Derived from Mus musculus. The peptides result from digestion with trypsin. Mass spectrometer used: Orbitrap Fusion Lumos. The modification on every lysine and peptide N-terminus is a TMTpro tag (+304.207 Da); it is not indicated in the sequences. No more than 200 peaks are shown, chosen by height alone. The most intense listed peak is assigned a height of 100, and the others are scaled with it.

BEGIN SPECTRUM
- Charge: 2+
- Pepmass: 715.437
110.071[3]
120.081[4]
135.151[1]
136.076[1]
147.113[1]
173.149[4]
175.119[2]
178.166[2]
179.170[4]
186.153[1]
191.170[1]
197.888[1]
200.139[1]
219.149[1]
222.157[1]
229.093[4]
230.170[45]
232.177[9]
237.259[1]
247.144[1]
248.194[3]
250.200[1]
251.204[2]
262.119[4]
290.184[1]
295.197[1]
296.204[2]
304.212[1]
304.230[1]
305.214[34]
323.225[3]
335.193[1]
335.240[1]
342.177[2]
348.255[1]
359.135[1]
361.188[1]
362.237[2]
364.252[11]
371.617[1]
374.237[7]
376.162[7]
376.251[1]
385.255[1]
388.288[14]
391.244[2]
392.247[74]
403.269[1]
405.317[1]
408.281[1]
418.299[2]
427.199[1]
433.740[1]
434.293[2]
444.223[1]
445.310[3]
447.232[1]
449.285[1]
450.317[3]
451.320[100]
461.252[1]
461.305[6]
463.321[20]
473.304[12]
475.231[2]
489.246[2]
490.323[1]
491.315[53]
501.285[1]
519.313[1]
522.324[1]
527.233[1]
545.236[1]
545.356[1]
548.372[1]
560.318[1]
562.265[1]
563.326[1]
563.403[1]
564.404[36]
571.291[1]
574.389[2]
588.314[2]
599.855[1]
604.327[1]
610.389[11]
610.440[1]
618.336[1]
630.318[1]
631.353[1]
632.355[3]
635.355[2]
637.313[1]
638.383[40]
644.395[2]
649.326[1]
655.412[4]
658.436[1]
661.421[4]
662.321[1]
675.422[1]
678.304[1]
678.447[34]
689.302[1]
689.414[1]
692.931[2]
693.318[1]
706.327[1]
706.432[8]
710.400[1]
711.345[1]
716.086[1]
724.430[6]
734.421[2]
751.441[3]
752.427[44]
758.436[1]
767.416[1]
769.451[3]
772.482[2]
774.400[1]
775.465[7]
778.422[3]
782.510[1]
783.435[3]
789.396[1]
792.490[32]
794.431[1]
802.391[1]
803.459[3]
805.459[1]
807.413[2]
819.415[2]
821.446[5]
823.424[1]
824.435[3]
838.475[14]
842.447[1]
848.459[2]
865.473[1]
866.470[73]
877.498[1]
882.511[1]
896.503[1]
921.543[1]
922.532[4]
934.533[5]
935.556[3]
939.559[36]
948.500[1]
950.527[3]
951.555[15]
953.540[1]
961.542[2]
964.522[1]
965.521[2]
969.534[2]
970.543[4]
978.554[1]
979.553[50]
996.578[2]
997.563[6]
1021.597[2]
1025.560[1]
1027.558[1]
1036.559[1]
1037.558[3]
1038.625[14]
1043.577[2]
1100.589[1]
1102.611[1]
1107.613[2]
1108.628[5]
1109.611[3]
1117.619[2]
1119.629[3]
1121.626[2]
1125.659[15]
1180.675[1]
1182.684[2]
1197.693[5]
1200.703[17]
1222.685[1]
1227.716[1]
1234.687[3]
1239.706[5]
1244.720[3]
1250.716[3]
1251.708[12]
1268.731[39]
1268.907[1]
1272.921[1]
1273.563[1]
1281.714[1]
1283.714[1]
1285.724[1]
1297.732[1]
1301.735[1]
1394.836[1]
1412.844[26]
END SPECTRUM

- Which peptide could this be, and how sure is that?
    SVFNNIK [0.99]

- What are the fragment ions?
  451.320 [y1], 392.247 [b1], 866.470 [b5], 491.315 [b2], 979.553 [b6], 752.427 [b4], 638.383 [b3], 564.404 [y2], 939.559 [y5], 305.214 [cleaved tag], 678.447 [y3], 792.490 [y4], 463.321 [a2], 951.555 [a6], 1038.625 [y6], 838.475 [a5], 473.304 [b2-18], 364.252 [a1], 610.389 [a3], 706.432 [precursor-18^2], 775.465 [y4-17], 376.162 [internal FNN], 724.430 [a4], 922.532 [y5-17], 262.119 [internal FN], 661.421 [y3-17], 120.081 [immonium F], 229.093 [internal NN], 848.459 [b5-18], 434.293 [y1-17], 961.542 [b6-18], 489.246 [internal FNNI], 475.231 [internal VFNN], 342.177 [internal NNI], 1021.597 [y6-17], 734.421 [b4-18], 219.149 [internal VF-28], 247.144 [internal VF], 135.151 [tag reporter], 361.188 [internal VFN]

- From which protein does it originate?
  Solute carrier organic anion transporter family member 2A1 (Slco2a1, Q9EPT5), residues 26 to 32.

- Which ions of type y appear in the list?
  y1, y2, y3, y4, y5 and y6.